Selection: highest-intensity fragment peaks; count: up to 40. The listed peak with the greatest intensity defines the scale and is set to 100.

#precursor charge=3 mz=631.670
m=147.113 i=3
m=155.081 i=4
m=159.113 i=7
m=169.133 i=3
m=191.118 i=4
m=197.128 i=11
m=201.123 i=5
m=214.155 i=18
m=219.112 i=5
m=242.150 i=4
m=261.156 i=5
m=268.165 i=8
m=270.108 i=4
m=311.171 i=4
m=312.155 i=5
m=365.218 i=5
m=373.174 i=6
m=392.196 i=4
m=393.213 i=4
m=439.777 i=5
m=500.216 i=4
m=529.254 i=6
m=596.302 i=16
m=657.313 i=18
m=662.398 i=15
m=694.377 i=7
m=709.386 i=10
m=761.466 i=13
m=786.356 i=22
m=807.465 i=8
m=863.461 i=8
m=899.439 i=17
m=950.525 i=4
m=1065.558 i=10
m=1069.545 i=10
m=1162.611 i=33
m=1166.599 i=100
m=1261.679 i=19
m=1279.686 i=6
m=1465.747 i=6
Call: QISVADLPGLIEGAHMNK
Posterior probability: 0.99
Close rivals: none found
Theoretical neutral mass: 1891.9826 Da; Matched intensity: 68%; Protein match: GTP-binding protein 10 (Gtpbp10, Q8K013); Residues: 197-214; Taxon: Mus musculus; Observed mass: 1891.988 Da; Stretches of unproven order: Q1-I2, S3-V4, A5-D6, G9-L10, G13-A14
Interpreted peaks: y(1) at 147.113, internal PG at 155.081, internal IS at 201.123, a(2) at 214.155, b(2) at 242.150, y(2) at 261.156, internal LPG at 268.165, b(3)-18 at 311.171, b(3)-17 at 312.155, internal SVAD at 373.174, y(3) at 392.196, y(4) at 529.254, b(6)-18 at 596.302, y(6) at 657.313, b(7)-18 at 709.386, y(7) at 786.356, b(9)-18 at 863.461, y(8) at 899.439, y(10) at 1069.545, y(11) at 1166.599, y(12)-18 at 1261.679, y(12) at 1279.686, y(14) at 1465.747

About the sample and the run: organism=Mus musculus. Digested with trypsin. The measurements were made on Q Exactive HF. Charge deconvolution was applied to those fragments whose charge was readable.